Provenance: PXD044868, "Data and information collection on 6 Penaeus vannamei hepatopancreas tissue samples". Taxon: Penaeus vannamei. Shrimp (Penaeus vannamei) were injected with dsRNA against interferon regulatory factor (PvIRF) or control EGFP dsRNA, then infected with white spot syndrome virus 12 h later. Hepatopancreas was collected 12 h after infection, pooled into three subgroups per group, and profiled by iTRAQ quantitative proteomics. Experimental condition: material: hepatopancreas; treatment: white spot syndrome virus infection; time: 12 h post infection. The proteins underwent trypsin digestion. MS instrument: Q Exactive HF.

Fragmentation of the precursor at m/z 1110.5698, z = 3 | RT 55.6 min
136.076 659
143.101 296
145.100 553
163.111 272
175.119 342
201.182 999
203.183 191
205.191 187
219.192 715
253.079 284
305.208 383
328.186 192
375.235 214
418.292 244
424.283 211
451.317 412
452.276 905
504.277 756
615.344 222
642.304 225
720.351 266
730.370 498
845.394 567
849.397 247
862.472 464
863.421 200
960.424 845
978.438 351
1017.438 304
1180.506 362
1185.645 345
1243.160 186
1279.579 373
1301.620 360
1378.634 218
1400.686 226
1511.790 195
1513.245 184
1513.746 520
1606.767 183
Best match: [+304.2054]-FYDDN[+0.9840]GYVVIDVLTK[+304.2054]EETDELSR
Assignment confidence: near certain
Close rivals: none found
Mods: an iTRAQ 8-plex tag on the N-terminus, deamidation on N5 and an iTRAQ 8-plex tag on K15 | Calculated mass: 3328.6812 Da | Cleavages seen: 17 of 22 | Protein: phytanoyl-CoA dioxygenase (C7M84_004696, A0A423UAY7) | Protein's organism: Penaeus vannamei | Observed mass: 3328.688 Da
Fragment ions: 175.119 [y1 +R] | 375.235 [y3 +LS] | 504.277 [y4 +E] | 720.351 [y6 +TD] | 849.397 [y7 +E] | 978.438 [y8 +E] | 1511.790 [y10 +TK[+304.2054]] | 862.472 [y12^2+ +VL] | 1185.645 [y18^2+] | 1243.160 [y19^2+ +N[+0.9840]] | 452.276 [b1 +[+304.2054]-F] | 615.344 [b2 +Y] | 730.370 [b3 +D] | 845.394 [b4 +D] | 960.424 [b5 +N[+0.9840]] | 1017.438 [b6 +G] | 1180.506 [b7 +Y] | 1279.579 [b8 +V] | 1378.634 [b9 +V] | 1606.767 [b11 +ID] | 424.283 [a1] | 328.186 [internal VID] | 136.076 [immonium Y]